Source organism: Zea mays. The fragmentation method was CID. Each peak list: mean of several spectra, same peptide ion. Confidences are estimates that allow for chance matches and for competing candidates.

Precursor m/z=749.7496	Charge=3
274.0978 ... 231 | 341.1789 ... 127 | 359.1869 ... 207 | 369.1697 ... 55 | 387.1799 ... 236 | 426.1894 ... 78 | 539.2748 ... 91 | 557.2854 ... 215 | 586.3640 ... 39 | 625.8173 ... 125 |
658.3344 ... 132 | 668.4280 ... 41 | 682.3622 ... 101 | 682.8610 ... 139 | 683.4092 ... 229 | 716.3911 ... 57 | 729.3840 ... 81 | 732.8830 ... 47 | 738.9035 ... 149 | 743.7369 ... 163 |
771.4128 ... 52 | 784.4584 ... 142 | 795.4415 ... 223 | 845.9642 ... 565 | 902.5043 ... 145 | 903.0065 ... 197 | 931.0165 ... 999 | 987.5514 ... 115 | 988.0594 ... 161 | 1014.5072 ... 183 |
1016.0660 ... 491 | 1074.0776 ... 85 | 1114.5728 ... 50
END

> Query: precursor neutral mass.
The calculation (m/z − 1.00728) × 3 returns 2246.227 Da.

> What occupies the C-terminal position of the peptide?
Arginine (R).

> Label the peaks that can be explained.
y5 586.36, y6 683.41, y7 784.46, y9 1014.51, y11++ 625.82, y12++ 682.36, y13++ 738.90, y14++ 795.44, y15++ 845.96, y16++ 902.50, y17++ 931.02, y18++ 987.55, y19++ 1016.07, b3 274.10, b4 387.18, b6 557.29, b7 658.33, b8 771.41, b4-H2O 369.17, b5-H2O 426.19, b6-H2O 539.27, a4 359.19, precursor-H2O+++ 743.74, y12++ isotope 682.86, y16++ isotope 903.01, y18++ isotope 988.06

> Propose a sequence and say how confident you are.
TDGLGLTLLLHVDDTPGLQIR (confidence 99%)

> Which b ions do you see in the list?
b3, b4, b6, b7 and b8.

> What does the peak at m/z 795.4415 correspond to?
That peak, m/z 795.4415, is y14++: the last 14 residues (LLLHVDDTPGLQIR), charge 2+.

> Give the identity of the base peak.
What appears at m/z 931.0165 is y17++, namely the last 17 residues (GLTLLLHVDDTPGLQIR), charge 2+.